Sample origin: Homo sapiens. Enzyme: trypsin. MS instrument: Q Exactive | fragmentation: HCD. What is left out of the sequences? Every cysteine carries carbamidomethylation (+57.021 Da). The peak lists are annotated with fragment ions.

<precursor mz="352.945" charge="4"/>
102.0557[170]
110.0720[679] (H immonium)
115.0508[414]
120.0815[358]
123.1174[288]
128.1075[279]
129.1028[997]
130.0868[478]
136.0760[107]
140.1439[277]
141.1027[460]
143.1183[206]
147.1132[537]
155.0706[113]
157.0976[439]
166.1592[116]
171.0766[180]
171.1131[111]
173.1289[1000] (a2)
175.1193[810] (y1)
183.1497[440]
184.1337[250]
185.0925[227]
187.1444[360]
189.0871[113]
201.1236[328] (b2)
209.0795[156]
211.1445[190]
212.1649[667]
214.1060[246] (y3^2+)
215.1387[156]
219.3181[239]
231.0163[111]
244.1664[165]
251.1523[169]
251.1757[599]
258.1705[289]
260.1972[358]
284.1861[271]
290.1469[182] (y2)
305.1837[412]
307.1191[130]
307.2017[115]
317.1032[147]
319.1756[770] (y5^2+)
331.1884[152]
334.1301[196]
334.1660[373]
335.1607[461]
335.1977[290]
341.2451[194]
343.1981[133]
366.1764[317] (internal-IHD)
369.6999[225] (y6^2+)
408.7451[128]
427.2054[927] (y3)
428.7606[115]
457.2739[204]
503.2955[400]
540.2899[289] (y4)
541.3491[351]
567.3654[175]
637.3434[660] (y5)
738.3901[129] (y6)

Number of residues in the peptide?
It contains 11 residues.

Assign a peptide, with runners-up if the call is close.
VTDK(gg)LTPIHDR
Match probability: 99%